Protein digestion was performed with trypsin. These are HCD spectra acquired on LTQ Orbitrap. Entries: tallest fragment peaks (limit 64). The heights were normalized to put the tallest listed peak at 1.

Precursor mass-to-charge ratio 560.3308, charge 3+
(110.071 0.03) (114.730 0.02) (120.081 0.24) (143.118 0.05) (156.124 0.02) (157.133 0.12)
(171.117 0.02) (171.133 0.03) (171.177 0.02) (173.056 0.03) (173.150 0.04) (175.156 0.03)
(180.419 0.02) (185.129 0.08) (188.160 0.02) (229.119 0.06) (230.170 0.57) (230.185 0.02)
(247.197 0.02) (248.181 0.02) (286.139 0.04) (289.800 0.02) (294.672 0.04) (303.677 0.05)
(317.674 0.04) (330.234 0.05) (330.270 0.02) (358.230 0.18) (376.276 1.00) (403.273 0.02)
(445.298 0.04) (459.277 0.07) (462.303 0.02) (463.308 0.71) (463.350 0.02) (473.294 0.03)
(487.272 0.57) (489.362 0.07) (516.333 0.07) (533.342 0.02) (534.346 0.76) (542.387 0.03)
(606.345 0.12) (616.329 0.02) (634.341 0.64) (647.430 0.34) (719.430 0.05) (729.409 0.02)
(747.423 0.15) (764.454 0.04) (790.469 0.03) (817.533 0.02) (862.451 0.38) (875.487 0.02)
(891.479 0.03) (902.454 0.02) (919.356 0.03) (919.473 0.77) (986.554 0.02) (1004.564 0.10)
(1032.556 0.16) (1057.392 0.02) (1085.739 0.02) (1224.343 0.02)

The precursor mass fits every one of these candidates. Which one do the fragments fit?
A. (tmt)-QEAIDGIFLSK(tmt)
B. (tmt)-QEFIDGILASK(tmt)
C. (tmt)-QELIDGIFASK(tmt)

B, i.e. (tmt)-QEFIDGILASK(tmt). Matched b and y fragment ions: 4 for A, 12 for B and 5 for C.

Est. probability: 0.99
Peaks accounted for: {"120.081": "immonium F", "157.133": "internal LA-CO", "173.056": "internal DG", "185.129": "internal LA", "229.119": "internal ID", "230.170": "cleaved tag", "286.139": "internal IDG", "330.234": "a1", "358.230": "b1", "376.276": "y1", "445.298": "y2-H2O", "459.277": "a2", "463.308": "y2", "487.272": "b2", "516.333": "y3-H2O", "534.346": "y3", "606.345": "a3", "616.329": "b3-H2O", "634.341": "b3", "647.430": "y4", "719.430": "a4", "729.409": "b4-H2O", "747.423": "b4", "817.533": "y6", "862.451": "b5", "891.479": "a6", "902.454": "b6-NH3", "919.473": "b6", "1004.564": "a7", "1032.556": "b7"}